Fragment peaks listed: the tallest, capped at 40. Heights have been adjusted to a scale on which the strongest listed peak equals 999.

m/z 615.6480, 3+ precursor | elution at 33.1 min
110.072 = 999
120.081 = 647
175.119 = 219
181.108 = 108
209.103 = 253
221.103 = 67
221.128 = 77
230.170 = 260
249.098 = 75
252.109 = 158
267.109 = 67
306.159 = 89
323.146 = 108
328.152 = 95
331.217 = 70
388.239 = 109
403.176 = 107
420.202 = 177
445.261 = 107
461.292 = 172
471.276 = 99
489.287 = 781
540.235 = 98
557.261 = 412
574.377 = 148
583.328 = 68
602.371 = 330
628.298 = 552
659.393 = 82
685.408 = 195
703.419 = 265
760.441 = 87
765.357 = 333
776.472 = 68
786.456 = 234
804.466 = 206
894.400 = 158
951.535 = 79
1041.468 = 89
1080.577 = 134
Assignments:
mz,ion
175.12,y1
306.16,y2
420.20,y3
557.26,y4
628.30,y5
765.36,y6
894.40,y7
1041.47,y8
331.22,b1
388.24,b2
489.29,b3
602.37,b4
703.42,b5
804.47,b6
951.54,b7
1080.58,b8
403.18,y3-NH3
540.24,y4-NH3
471.28,b3-H2O
685.41,b5-H2O
786.46,b6-H2O
461.29,a3
574.38,a4
776.47,a6
181.11,HA-CO internal
209.10,HA internal
249.10,EH-H2O internal
252.11,HN internal
267.11,EH internal
323.15,AHN internal
110.07,imm(H)
120.08,imm(F)
230.17,intact tag
Suggested sequence: (tmt)-TGTITTFEHAHNMR
Certainty: 99%
Modifications: a TMT 6/10/11-plex tag on the N-terminus
Calculated mass: 1843.9202 Da
Mass error: +1.1 ppm
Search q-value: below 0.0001
Order taken from the database: none

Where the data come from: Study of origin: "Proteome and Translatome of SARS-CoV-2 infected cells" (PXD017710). organism=Homo sapiens. Experimental condition: run type: fraction series; material: cells; fraction: 7. Proteolysis was carried out with trypsin. Instrument used: Q Exactive HF. Fragmentation used: HCD.